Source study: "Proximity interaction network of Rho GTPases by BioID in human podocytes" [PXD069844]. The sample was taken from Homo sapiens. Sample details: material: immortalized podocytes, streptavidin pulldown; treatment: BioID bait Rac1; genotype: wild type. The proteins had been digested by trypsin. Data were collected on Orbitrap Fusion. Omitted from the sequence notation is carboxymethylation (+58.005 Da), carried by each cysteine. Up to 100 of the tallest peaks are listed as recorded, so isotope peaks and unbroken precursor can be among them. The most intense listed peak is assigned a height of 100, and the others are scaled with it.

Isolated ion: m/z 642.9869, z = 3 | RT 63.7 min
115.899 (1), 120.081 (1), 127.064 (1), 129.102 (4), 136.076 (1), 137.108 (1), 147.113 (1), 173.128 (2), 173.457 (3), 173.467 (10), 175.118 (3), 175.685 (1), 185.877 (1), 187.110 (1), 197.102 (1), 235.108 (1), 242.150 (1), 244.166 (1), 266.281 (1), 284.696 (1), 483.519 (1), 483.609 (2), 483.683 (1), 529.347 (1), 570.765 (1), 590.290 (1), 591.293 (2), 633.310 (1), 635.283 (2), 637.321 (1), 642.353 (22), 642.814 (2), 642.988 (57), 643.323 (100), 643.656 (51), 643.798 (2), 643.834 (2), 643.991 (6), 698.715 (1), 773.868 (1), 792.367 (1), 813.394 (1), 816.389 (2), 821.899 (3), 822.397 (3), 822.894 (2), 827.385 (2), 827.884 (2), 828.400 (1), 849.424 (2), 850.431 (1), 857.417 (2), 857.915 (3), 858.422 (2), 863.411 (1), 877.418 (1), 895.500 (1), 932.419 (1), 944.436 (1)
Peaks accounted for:
y(1) 175.118
b(2)-NH3 197.102
int(AAV) 242.150
y(5) 529.347
b(11)++ 570.765
b(12)++ 635.283
precursor+++ 642.988
precursor+++ isotope 643.323
precursor+++ 2nd isotope 643.656
precursor+++ 3rd isotope 643.991
y(15)++ 821.899
y(15)++ isotope 822.397
y(15)++ 2nd isotope 822.894
b(16)++ 827.385
b(16)++ isotope 827.884
y(16)++ 857.417
y(16)++ isotope 857.915
y(16)++ 2nd isotope 858.422
Best match: GRAPCAGPSREEELAAVR
Match probability: 90%
Other possibilities: none
Elemental formula: C78H131N27O28S; Monoisotopic mass: 1925.9378 Da; Precursor error: +0.6 ppm; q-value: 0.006; Source protein: Multiple myeloma tumor-associated protein 2 (MMTAG2, Q9BU76); Position in protein: 54-71; Species: Homo sapiens; Precursor neutral mass: 1925.939 Da; Order not shown by the fragments: G1-R2, P4-E11, L14-A16